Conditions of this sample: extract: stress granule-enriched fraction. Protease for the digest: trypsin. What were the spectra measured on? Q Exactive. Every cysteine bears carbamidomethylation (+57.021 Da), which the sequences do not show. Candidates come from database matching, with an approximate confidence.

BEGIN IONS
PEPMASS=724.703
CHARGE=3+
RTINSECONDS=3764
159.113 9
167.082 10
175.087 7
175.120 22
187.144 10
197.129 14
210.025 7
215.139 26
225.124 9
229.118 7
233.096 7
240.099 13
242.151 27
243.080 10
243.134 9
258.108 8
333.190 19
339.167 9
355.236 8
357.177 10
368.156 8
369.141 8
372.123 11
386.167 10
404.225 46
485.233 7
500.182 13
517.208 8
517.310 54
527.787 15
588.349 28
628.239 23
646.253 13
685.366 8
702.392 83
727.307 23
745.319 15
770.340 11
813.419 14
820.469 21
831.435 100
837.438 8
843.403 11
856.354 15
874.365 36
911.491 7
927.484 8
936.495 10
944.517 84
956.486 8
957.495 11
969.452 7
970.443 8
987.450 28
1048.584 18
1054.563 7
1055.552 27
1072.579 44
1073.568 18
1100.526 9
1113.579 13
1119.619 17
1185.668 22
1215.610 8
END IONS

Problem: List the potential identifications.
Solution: EMEQQVEILQLENALASAR (99%)

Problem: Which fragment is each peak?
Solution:
m/z 831.44: y8
m/z 944.52: y9
m/z 702.39: y7
m/z 517.31: y5
m/z 404.23: y4
m/z 1072.58: y10
m/z 874.37: b7
m/z 987.45: b8
m/z 588.35: y6
m/z 242.15: int(LQ)
m/z 1055.55: y10-NH3
m/z 215.14: int(EI-CO)
m/z 727.31: b6-H2O
m/z 628.24: b5-H2O
m/z 175.12: y1
m/z 1185.67: y11
m/z 333.19: y3
m/z 745.32: b6
m/z 856.35: b7-H2O
m/z 527.79: y10-H2O++
m/z 813.42: y8-H2O
m/z 646.25: b5
m/z 240.10: int(EQ-H2O)
m/z 500.18: b4-H2O
m/z 372.12: b3-H2O
m/z 357.18: int(QVE)
m/z 386.17: int(EQQ)
m/z 243.08: b2-H2O
m/z 1100.53: b9
m/z 339.17: int(QVE-H2O)
m/z 243.13: int(EI)
m/z 225.12: int(EI-H2O)
m/z 258.11: int(EQ)
m/z 517.21: int(MEQQ)
m/z 355.24: int(ILQ)
m/z 685.37: y7-NH3
m/z 368.16: int(EQQ-H2O)
m/z 233.10: a2
m/z 229.12: int(VE)
m/z 1054.56: y10-H2O

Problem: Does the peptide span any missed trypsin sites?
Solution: No.

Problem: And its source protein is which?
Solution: Cytoskeleton assembly control protein Sla2 (FUG_LOCUS251699, A0A2H3H7M2, Gibberella zeae), residues 1022 to 1040.

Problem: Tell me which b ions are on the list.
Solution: b5, b6, b7, b8 and b9.

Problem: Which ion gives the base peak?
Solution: The peak at m/z 831.435 comes from y8, that is, the last 8 residues (ENALASAR), charge 1+.